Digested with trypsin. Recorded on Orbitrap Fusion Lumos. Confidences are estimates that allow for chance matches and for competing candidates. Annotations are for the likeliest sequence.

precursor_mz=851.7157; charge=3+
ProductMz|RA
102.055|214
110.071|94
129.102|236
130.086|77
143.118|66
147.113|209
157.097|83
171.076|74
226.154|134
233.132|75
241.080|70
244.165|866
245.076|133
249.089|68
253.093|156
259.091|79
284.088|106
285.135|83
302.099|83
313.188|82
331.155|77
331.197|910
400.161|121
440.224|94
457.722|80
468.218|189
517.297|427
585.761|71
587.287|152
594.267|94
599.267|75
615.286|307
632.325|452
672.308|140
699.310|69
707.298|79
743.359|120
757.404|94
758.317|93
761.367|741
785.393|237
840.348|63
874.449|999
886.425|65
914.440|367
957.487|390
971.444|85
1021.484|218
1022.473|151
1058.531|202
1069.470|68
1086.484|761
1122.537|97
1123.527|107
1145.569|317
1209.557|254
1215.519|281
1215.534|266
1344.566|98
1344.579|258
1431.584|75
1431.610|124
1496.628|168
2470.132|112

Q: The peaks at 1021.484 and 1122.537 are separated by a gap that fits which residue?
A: Gap: 101.053 | Match: threonine (T) | Residue mass: 101.048

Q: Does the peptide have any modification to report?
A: Yes: oxidation on M15.

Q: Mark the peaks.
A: 147.113 y1, 244.165 y2, 331.197 y3, 517.297 y5, 632.325 y6, 761.367 y7, 874.449 y8, 1021.484 y9, 1122.537 y10, 1209.557 y11, 468.218 b4, 615.286 b5, 672.308 b6, 785.393 b7, 914.440 b8, 457.722 b8²⁺, 1086.484 b10, 1215.534 b11, 1344.566 b12, 1431.610 b13, 840.348 b15²⁺, 129.102 y1-H2O, 130.086 y1-NH3, 226.154 y2-H2O, 313.188 y3-H2O, 157.097 y3-H2O²⁺, 743.359 y7-H2O, 957.487 y9-CH4SO, 1058.531 y10-CH4SO, 1145.569 y11-CH4SO, 599.267 b11-H2O²⁺, 707.298 b13-H2O²⁺, 758.317 b14-NH3²⁺, 440.224 a4, 241.080 int. EE-H2O, 245.076 int. DE, 249.089 int. TM(+15.99), 253.093 int. DH, 259.091 int. EE, 284.088 int. EGD-H2O, 285.135 int. HF, 302.099 int. EGD, 400.161 int. DHF, 102.055 E immonium, 110.071 H immonium

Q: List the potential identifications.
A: SKDHFGLEGDEESTM(+15.99)LEDSVSPK
Confidence in the match: confident, 99%
Close rivals: none

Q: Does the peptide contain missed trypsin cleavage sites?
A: Missed after K2; count 1.